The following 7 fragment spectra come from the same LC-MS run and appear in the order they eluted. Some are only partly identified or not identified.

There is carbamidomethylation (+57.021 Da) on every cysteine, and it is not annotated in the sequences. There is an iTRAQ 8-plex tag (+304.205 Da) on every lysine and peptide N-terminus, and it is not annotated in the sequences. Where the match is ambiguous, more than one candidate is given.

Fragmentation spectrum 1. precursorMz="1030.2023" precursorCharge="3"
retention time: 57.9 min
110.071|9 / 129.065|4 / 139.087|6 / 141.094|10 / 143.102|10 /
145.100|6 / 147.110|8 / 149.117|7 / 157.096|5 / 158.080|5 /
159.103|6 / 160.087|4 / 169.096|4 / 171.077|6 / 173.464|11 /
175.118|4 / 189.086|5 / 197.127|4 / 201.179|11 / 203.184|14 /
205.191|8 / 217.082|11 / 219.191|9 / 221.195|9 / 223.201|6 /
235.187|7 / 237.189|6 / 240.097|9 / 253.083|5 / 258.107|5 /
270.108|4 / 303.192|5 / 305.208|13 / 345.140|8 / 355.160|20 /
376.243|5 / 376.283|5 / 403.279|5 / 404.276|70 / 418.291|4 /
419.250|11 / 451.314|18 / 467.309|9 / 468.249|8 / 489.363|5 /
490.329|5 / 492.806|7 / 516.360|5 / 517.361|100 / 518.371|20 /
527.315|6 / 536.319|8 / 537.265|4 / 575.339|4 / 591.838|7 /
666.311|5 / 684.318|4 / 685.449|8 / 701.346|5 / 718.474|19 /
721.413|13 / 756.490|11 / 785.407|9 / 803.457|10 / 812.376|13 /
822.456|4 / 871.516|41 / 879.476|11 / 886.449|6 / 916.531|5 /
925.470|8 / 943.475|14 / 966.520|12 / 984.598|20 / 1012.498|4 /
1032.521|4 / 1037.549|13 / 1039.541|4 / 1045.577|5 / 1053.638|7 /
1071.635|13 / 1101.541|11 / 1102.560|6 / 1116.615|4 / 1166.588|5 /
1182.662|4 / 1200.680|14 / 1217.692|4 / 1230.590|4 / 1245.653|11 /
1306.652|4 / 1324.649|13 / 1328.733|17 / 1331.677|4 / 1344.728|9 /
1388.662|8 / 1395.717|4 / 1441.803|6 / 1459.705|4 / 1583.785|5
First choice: VIPAADLSEQISTAGTEASGTGNM(diox)K (good, 85%)
Share of listed intensity explained: 51%
Cleavages seen: 19 of 24
Residues the ladder does not order: P3-A4, S12-T13, A18-S19, G22-M24
Fragment ions:
  129.065 int. AG
  169.096 int. PA
  171.077 int. ST-H2O
  189.086 int. ST
  217.082 int. SE
  240.097 int. EQ-H2O
  258.107 int. EQ
  305.208 cleaved tag
  345.140 int. SEQ
  355.160 int. PAAD
  376.283 a1
  404.276 b1
  451.314 y1
  489.363 a2
  517.361 b2
  666.311 y10++
  685.449 b4
  756.490 b5
  785.407 y4
  871.516 b6
  886.449 y5
  925.470 y6-H2O
  943.475 y6
  984.598 b7
  1012.498 y7-H2O
  1053.638 b8-H2O
  1071.635 b8
  1101.541 y8
  1182.662 b9-H2O
  1200.680 b9
  1230.590 y9
  1328.733 b10
  1388.662 y11
  1441.803 b11
  1459.705 y12

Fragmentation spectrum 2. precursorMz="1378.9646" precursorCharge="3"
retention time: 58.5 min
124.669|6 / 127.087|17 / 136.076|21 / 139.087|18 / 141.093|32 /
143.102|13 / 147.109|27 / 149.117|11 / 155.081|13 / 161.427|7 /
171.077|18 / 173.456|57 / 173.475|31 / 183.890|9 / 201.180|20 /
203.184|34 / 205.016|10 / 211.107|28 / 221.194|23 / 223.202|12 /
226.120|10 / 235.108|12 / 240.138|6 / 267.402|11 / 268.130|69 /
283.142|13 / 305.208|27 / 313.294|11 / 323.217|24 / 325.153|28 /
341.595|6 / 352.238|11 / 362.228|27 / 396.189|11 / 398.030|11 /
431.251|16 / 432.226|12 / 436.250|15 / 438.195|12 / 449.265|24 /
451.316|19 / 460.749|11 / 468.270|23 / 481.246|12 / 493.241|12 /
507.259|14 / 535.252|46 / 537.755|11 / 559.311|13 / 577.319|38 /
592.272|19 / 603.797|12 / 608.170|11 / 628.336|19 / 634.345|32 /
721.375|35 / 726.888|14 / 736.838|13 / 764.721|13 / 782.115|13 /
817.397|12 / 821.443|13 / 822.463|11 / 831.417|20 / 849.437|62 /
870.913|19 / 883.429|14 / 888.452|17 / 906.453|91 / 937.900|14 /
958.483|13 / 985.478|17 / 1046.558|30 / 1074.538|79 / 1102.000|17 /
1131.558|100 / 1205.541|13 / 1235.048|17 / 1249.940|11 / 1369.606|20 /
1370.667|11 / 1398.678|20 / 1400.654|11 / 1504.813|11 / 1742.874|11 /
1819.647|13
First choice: MWSCRLSRFHCDGEMAASISSPVSFQVQSPCGR (speculative, 20%); or GSDWLGDQDAIHYMTEQAPASVVELEN(deam)YGM(ox)PFSR (speculative, 10%); or GSDWLGDQDAIHYMTEQAPASVVELENYGM(ox)PFSR at M+1 (speculative, 5%); or GSDWLGDQDAIHYM(ox)TEQAPASVVELENYGMPFSR at M+1 (speculative, 5%)
Fragment ions (best match):
  436.250 b1
  1235.048 b18-H2O++

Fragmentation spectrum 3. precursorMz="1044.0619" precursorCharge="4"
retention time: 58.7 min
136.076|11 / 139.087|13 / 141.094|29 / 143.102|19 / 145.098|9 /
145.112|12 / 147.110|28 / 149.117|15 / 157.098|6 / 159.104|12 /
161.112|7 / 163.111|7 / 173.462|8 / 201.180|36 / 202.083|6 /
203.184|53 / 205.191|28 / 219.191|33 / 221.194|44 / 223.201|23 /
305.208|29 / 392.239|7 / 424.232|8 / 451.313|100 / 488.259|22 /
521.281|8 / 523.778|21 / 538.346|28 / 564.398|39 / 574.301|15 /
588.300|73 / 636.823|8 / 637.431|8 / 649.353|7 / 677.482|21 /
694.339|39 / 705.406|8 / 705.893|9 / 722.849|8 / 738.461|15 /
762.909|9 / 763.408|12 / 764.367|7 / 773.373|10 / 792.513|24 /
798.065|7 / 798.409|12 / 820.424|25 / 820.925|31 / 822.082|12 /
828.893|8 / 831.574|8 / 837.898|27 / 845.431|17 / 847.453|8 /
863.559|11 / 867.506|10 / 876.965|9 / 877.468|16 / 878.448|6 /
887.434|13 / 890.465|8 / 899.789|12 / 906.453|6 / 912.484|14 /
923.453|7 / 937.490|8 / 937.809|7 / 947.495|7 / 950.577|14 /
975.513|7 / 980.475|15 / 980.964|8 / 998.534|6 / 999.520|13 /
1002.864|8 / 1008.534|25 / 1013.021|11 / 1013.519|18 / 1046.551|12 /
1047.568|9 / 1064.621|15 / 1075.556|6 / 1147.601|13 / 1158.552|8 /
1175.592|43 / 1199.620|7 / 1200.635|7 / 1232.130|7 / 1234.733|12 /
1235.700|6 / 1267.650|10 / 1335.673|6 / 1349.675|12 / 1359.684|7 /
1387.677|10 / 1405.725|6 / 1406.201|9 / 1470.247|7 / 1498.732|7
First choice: QREEQAEPDGTEVADKAAYLQGLNSADLLK at M+1 (good, 90%); or QREEQAEPDGTEVADKAAYLQ(deam)GLNSADLLK (speculative, 5%)
Share of listed intensity explained: 44%
Cleavages seen: 24 of 29
Residues the ladder does not order: Q1-E4, A14-D15, G22-L23
Fragment ions (best match):
  136.076 Y immonium
  202.083 int. NS
  424.232 b4++
  451.313 y1
  488.259 b5++
  523.778 b6++
  564.398 y2
  588.300 b7++
  636.823 b8++
  677.482 y3
  694.339 b9++
  722.849 b10++
  764.367 b11-H2O++
  773.373 b11++
  792.513 y4
  798.065 b16+++
  828.893 b12-H2O++
  837.898 b12++
  845.431 b18+++
  847.453 b4
  863.559 y5
  887.434 b13++
  899.789 b19+++
  937.490 b20+++
  950.577 y6
  975.513 b5
  980.475 b15++
  1046.551 b6
  1064.621 y7
  1147.601 a7
  1158.552 b7-NH3
  1175.592 b7
  1232.130 b17++
  1234.733 y9
  1267.650 b18++
  1359.684 a9
  1387.677 b9
  1405.725 b20++

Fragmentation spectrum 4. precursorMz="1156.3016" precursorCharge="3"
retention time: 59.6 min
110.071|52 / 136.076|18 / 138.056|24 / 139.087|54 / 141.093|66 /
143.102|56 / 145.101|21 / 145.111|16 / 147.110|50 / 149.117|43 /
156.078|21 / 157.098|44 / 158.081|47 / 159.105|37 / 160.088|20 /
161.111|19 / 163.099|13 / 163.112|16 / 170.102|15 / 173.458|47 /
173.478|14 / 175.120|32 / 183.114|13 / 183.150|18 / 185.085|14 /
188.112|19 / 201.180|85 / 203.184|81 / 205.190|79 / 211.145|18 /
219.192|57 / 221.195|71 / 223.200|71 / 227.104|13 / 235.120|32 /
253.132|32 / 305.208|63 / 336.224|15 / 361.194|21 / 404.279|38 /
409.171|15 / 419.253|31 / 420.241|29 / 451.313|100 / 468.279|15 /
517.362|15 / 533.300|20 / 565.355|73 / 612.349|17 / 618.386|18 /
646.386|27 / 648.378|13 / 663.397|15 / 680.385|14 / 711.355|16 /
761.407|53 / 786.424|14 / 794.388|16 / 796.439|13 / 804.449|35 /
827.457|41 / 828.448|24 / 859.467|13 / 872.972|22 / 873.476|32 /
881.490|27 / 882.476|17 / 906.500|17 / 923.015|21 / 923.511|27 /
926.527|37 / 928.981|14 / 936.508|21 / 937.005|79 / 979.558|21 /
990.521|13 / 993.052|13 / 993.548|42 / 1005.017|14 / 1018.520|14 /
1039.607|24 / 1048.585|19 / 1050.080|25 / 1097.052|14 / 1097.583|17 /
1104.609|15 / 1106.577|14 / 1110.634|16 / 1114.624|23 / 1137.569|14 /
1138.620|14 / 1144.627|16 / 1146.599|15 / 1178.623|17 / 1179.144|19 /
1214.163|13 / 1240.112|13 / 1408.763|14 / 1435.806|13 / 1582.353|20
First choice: NNIDKLEGDHQLIQEALVFDNK at M+1 (good, 95%)
Share of listed intensity explained: 27%
Cleavages seen: 16 of 21
Species: Sus scrofa
Residues the ladder does not order: K5-D9, Q14-E15
Fragment ions:
  110.071 H immonium
  419.253 b1
  451.313 y1
  533.300 b2
  565.355 y2
  618.386 a3
  646.386 b3
  680.385 y3
  761.407 b4
  804.449 b9++
  827.457 y4
  872.972 b10++
  873.476 b10++ isotope
  926.527 y5
  937.005 b11++
  993.548 b12++
  1039.607 y6
  1050.080 b13++
  1110.634 y7
  1178.623 b15++
  1214.163 b16++

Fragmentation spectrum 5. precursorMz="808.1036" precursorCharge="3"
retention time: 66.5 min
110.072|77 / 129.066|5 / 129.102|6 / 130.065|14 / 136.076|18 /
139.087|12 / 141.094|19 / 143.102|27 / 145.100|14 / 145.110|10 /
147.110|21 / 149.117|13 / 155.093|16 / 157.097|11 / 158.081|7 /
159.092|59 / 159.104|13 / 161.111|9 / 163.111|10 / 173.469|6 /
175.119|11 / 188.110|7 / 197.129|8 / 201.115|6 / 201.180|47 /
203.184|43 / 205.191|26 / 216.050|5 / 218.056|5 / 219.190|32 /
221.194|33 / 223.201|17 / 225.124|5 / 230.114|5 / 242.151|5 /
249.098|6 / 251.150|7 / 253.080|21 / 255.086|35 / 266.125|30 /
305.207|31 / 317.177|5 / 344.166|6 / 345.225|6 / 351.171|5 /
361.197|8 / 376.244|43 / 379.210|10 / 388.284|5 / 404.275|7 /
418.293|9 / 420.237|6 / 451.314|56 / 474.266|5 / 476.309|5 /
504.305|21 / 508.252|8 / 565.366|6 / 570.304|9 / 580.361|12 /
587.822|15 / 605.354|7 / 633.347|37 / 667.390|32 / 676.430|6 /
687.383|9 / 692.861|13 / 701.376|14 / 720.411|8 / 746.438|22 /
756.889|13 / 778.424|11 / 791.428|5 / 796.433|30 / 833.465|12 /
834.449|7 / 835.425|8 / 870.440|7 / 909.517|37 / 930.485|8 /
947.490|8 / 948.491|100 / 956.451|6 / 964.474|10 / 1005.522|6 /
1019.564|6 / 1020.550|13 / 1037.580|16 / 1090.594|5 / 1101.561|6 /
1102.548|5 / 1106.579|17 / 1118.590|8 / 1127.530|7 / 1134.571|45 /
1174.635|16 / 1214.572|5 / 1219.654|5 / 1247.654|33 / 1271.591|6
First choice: AQELSDWIHQLESEK at M+1 (firm, 99%)
Share of listed intensity explained: 51%
Cleavages seen: 14 of 14
Species: Sus scrofa
Residues the ladder does not order: none
Fragment ions:
  110.072 H immonium
  159.092 W immonium
  242.151 int. QL
  251.150 int. IH
  266.125 int. HQ
  376.244 b1
  379.210 int. IHQ
  451.314 y1
  476.309 a2
  504.305 b2
  508.252 int. HQLE
  580.361 y2
  587.822 y7++
  605.354 a3
  633.347 b3
  667.390 y3
  692.861 b9++
  746.438 b4
  756.889 b10++
  778.424 y4-H2O
  796.433 y4
  833.465 b5
  909.517 y5
  930.485 b6-H2O
  948.491 b6
  1019.564 y6-H2O
  1020.550 y6-NH3
  1037.580 y6
  1106.579 a7
  1134.571 b7
  1174.635 y7
  1219.654 a8
  1247.654 b8

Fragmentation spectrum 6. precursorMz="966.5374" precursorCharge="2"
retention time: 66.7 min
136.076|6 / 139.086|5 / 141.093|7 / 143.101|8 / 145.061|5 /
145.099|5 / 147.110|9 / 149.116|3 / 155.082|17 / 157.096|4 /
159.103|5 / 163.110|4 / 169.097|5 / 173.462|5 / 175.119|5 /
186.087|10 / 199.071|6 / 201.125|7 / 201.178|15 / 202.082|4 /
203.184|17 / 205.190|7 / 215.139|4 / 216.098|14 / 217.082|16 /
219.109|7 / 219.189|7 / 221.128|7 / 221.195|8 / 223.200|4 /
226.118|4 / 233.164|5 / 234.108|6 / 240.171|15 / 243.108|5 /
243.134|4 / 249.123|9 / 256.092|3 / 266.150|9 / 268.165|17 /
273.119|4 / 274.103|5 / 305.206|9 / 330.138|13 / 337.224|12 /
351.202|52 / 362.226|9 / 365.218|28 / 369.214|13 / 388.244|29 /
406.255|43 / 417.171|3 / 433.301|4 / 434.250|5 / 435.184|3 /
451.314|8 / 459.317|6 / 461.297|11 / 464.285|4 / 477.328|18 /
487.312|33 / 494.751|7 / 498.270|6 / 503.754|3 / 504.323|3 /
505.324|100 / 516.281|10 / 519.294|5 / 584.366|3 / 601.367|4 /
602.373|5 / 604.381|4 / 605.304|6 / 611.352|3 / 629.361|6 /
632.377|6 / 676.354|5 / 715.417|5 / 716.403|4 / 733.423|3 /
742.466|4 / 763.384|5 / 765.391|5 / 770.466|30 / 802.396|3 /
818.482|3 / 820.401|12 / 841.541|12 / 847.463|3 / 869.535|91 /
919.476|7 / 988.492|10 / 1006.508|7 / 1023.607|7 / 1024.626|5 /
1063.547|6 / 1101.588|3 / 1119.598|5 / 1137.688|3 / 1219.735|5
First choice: TVPPAVPGITFLSGGQS (firm, 99%)
Share of listed intensity explained: 49%
Cleavages seen: 8 of 16
Residues the ladder does not order: P4-A5, P7-G8, I9-L12, S13-G15, Q16-S17
Fragment ions:
  202.082 int. SGG
  216.098 y2-H2O
  217.082 y2-NH3
  234.108 y2
  243.108 int. GGQ
  266.150 int. PPA
  268.165 int. PAV
  273.119 y3-H2O
  274.103 y3-NH3
  330.138 y4-H2O
  365.218 int. VPPA
  369.214 int. PGIT
  406.255 b1
  417.171 y5-H2O
  435.184 y5
  477.328 a2
  487.312 b2-H2O
  505.324 b2
  516.281 int. PGITF
  584.366 b3-H2O
  602.373 b3
  629.361 int. PGITFL
  770.466 b5
  841.541 a6
  869.535 b6
  1023.607 b8
  1063.547 y11
  1219.735 b10-H2O

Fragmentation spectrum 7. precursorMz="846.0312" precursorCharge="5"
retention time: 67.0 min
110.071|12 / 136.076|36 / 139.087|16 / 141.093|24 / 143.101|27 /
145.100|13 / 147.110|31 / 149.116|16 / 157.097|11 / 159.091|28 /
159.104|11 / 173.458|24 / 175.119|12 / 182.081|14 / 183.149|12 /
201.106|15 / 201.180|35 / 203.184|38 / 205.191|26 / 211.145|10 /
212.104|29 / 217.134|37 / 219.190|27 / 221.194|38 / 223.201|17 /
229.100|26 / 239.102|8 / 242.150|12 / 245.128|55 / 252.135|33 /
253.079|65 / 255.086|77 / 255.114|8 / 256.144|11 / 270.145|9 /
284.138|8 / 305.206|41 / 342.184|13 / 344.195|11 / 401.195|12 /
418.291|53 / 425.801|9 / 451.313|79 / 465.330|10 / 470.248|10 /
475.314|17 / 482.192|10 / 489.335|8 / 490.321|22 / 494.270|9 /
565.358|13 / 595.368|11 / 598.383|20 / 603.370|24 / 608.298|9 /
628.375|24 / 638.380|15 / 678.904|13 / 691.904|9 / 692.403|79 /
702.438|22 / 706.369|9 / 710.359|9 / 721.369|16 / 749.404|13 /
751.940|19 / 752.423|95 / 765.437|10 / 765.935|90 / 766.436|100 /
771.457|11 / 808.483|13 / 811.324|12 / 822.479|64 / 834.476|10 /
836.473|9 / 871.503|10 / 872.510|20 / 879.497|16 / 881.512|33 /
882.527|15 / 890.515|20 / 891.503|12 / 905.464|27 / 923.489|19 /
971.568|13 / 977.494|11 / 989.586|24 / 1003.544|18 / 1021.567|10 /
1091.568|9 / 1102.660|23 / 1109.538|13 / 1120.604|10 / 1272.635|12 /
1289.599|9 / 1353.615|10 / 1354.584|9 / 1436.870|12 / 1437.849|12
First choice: IGYNPATVPFVPISGWHGDNMLEPSPNM(ox)PWFK at M+3 (speculative, 25%); or IGYNPATVPFVPISGWHGDNM(ox)LEPSPNMPWFK at M+3 (speculative, 20%); or IGYNPATVP(ox)FVPISGWHGDNMLEPSPNMPWFK at M+3 (speculative, 5%); or IGYNPATVPFVP(ox)ISGWHGDNMLEPSPNMPWFK at M+3 (speculative, 5%)
Fragment ions (best match):
  110.071 H immonium
  136.076 Y immonium
  159.091 W immonium
  418.291 b1
  451.313 y1
  475.314 b2
  598.383 y2
  638.380 b3
  752.423 b4
  881.512 y4
  1003.544 b7-H2O
  1021.567 b7
  1120.604 b8

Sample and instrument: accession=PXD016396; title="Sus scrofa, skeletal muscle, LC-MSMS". Taxon: Sus scrofa domesticus. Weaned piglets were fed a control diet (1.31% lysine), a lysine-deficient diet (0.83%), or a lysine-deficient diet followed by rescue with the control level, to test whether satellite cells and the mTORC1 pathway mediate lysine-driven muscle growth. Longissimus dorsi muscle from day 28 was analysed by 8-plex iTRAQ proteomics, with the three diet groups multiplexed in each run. Muscle lysed in SDS/urea buffer with PMSF, reduced with TCEP, alkylated with iodoacetamide, trypsin digested, iTRAQ 8-plex labelled, pooled and fractionated; nano-LC-MS/MS on an Orbitrap instrument. Sample details: run type: fraction series; strain: Duroc x Landrace x Large White crossbred; material: longissimus dorsi skeletal muscle; multiplexed diets: control (1.31% lysine), lysine deficiency (0.83% lysine), lysine rescue, pooled reference; fraction: 12. Enzyme used for proteolysis: trypsin. Mass spectrometer Orbitrap Fusion, fragmentation HCD.